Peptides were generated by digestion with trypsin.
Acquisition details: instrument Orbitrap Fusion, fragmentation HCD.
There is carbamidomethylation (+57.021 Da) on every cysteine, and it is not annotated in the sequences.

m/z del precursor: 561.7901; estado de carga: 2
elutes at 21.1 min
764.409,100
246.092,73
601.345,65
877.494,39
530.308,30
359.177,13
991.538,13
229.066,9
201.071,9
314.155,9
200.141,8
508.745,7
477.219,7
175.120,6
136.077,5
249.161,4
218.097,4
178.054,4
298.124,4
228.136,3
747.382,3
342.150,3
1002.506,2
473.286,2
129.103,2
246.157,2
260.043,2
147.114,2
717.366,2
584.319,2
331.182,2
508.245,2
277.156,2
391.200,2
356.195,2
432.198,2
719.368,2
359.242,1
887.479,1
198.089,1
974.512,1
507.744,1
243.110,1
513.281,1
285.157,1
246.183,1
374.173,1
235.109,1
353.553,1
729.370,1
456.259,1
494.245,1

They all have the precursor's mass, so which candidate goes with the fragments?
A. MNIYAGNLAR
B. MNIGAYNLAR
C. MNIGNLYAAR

Answer A: MNIYAGNLAR. The matched b and y ions number 11 for A, 9 for B and 7 for C.

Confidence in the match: 0.99
Peak annotations:
- imm Y, 136.077
- y1, 175.120
- int NI-CO, 200.141
- a2, 218.097
- int NI, 228.136
- b2-NH3, 229.066
- int YA, 235.109
- int AGN, 243.110
- b2, 246.092
- y2, 246.157
- int IY-CO, 249.161
- int IY, 277.156
- int GNL, 285.157
- a3, 331.182
- b3-NH3, 342.150
- int AGNL, 356.195
- b3, 359.177
- y3, 359.242
- int NIY, 391.200
- y4-NH3, 456.259
- y4, 473.286
- y5-NH3, 513.281
- y5, 530.308
- y6-NH3, 584.319
- y6, 601.345
- y7-NH3, 747.382
- y7, 764.409
- y8, 877.494
- y9-NH3, 974.512
- y9, 991.538